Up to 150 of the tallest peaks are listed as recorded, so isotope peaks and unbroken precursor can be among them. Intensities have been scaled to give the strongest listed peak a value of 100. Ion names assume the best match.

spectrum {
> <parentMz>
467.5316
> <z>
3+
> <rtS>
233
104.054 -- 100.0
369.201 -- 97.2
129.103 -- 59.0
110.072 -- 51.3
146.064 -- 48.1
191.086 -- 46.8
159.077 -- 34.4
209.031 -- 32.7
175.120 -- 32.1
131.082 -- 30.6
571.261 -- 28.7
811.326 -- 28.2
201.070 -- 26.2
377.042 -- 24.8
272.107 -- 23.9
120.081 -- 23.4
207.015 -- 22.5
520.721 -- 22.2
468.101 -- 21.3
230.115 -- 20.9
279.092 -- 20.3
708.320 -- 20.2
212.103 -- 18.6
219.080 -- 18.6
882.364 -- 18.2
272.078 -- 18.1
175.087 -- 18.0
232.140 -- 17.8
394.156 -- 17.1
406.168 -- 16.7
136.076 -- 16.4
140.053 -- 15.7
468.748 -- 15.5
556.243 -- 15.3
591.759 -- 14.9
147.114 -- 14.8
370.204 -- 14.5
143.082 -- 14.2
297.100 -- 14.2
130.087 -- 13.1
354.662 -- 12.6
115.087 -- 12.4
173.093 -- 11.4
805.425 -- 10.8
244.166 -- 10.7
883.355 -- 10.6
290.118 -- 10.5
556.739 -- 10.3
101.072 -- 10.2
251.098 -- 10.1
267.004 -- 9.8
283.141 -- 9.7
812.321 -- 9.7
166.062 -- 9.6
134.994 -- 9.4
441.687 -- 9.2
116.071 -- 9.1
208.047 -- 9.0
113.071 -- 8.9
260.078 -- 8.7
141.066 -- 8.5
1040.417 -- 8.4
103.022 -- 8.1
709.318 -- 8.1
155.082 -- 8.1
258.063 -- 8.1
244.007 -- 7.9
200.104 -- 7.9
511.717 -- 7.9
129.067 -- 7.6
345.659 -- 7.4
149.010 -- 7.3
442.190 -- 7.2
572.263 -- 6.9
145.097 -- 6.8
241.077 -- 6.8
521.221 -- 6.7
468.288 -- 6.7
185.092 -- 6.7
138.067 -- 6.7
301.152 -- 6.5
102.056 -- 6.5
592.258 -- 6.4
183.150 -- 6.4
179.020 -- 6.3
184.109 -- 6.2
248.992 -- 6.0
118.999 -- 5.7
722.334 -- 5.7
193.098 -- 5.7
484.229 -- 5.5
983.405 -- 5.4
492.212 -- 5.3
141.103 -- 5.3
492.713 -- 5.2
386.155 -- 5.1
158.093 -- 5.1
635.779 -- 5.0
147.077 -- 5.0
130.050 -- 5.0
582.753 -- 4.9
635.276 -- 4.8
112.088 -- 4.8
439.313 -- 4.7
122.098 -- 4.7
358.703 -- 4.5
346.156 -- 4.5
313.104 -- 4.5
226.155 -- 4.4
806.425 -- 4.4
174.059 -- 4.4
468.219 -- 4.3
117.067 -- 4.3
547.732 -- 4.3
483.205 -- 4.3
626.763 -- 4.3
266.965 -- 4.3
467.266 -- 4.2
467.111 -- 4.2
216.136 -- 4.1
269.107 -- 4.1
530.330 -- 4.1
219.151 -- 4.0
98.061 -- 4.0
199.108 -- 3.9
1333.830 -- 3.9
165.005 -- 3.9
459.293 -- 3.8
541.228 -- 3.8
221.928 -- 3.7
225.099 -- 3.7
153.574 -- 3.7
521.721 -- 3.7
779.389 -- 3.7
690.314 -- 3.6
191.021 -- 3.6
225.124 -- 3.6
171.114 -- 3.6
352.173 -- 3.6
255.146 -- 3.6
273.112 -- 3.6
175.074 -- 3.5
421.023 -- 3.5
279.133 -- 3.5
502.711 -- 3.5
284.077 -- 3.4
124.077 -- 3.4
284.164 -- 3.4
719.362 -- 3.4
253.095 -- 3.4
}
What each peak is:
| m/z | ion |
|---|---|
| 101.072 | internal AG-CO |
| 104.054 | imm M |
| 110.072 | imm H |
| 112.088 | imm R-NH3 |
| 115.087 | internal AA-CO |
| 129.067 | internal AG |
| 131.082 | internal SA-CO |
| 141.066 | internal SA-H2O |
| 143.082 | internal AA |
| 145.097 | internal TA-CO |
| 155.082 | internal TA-H2O |
| 158.093 | y1-NH3 |
| 159.077 | internal SA |
| 173.093 | internal TA |
| 175.120 | y1 |
| 191.086 | a2 |
| 200.104 | internal AAG |
| 201.070 | b2-H2O |
| 212.103 | internal SAA-H2O |
| 219.080 | b2 |
| 225.099 | internal HS |
| 230.115 | internal SAA |
| 232.140 | y2 |
| 241.077 | internal CH |
| 253.095 | internal DH |
| 272.107 | b3-H2O |
| 273.112 | b3-H2O 13C |
| 290.118 | b3 |
| 301.152 | internal AAGT |
| 345.659 | y6-H2O^2 |
| 352.173 | y3-NH3 |
| 354.662 | y6^2 |
| 369.201 | y3 |
| 370.204 | y3 13C |
| 406.168 | y7^2 |
| 441.687 | y8^2 |
| 442.190 | y8^2 13C |
| 483.205 | y9-H2O^2 |
| 484.229 | y4 |
| 492.212 | y9^2 |
| 492.713 | y9^2 13C |
| 511.717 | y10-H2O^2 |
| 520.721 | y10^2 |
| 521.221 | y10^2 13C |
| 521.721 | y10^2 13C2 |
| 547.732 | y11-NH3^2 |
| 556.243 | y11^2 |
| 571.261 | y5 |
| 572.263 | y5 13C |
| 582.753 | y12-H2O^2 |
| 591.759 | y12^2 |
| 592.258 | y12^2 13C |
| 626.763 | y13-NH3^2 |
| 635.276 | y13^2 |
| 635.779 | y13^2 13C |
| 690.314 | y6-H2O |
| 708.320 | y6 |
| 709.318 | y6 13C |
| 811.326 | y7 |
| 882.364 | y8 |
| 983.405 | y9 |
Match: MSAAGTACHSDHGR (near certain)
Chemical formula: C53H85N21O20S2 | Monoisotopic mass: 1399.5721 Da | Cleavages seen: 13 of 13 | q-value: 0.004 | Protein: Carbon monoxide dehydrogenase (acsA, Q1PYY8) | Protein positions: 81-94 | Species: Kuenenia stuttgartiensis | Measured neutral mass: 1399.573 Da | Order taken from the database: none

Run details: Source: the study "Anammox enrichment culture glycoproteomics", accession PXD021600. Organisms in this study: Candidatus Kuenenia stuttgartensis and Candidatus Brocadia sapporoensis. Sample details: material: enrichment culture biomass. Peptides were produced with trypsin as the protease. Spectra from Q Exactive, fragmentation method HCD.